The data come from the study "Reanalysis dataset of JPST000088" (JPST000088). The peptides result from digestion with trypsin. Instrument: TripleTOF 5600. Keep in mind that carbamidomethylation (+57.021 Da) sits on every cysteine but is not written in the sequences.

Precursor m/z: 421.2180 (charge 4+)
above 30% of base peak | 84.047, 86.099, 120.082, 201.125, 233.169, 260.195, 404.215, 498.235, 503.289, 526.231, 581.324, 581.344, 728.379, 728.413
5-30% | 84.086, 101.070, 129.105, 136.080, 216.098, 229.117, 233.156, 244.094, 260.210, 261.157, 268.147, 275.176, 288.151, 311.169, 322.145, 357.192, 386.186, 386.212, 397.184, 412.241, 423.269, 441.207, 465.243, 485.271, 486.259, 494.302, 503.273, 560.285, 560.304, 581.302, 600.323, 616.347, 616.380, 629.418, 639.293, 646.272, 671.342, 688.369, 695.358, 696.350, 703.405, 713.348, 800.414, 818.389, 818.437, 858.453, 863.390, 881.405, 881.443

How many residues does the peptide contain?
The peptide has 15 residues.

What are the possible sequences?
{"(-17.03)-QREELGQGLQGVEQK": "99%"}

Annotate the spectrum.
- b4, 526.231
- imm(L/I), 86.099
- y4, 503.289
- y3, 404.215
- a4, 498.235
- y4-H2O, 485.271
- b3, 397.184
- b8, 881.405
- y4-NH3, 486.259
- y8, 858.453
- b8++, 441.207
- y6-NH3, 671.342
- b8-H2O, 863.390
- y2, 275.176
- y6, 688.369
- imm(Q), 101.070
- y5, 560.304

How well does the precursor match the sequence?
-0.1 ppm, based on a calculated m/z of 421.2181.